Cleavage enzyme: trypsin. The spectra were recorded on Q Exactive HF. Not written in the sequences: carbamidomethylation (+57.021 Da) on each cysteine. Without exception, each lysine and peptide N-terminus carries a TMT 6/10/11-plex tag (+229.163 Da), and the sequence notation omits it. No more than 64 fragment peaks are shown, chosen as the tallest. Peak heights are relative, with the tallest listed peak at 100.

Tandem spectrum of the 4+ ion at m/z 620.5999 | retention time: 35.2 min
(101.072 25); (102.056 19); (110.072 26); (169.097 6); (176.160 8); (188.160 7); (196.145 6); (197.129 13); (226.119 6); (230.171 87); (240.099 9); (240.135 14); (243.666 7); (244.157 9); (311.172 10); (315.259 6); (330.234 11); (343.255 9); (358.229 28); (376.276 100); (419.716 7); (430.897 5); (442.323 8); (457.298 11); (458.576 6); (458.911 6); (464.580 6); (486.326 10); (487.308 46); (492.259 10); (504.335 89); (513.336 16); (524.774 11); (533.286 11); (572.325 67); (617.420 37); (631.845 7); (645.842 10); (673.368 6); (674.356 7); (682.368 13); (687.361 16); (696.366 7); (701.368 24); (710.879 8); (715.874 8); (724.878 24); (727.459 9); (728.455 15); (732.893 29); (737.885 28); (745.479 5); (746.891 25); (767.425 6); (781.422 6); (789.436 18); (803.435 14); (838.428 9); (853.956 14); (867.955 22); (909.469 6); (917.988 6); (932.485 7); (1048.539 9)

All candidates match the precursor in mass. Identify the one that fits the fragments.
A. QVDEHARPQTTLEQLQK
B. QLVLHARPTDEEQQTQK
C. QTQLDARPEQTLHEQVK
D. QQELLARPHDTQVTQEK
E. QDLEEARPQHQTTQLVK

A. The matched b and y ions number 19 for A, 3 for B, 2 for C, 2 for D and 2 for E.

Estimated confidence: firm, 99%
Interpreted peaks: imm(Q) 101.072; imm(E) 102.056; imm(H) 110.072; int(PQ) 226.119; tag ion 230.171; y2-17^2 244.157; a1 330.234; b1 358.229; y1 376.276; b5^2 419.716; b9^3 430.897; b2 457.298; b10^3 464.580; y2-18 486.326; y2-17 487.308; y2 504.335; b7-17^2 524.774; b7^2 533.286; b3 572.325; y3 617.420; b9^2 645.842; a4 673.368; b10-18^2 687.361; b10^2 696.366; b4 701.368; y4-17 728.455; b11-18^2 737.885; y4 745.479; b11^2 746.891; b12^2 803.435; b5 838.428; b13^2 867.955; b6 909.469; b7-17 1048.539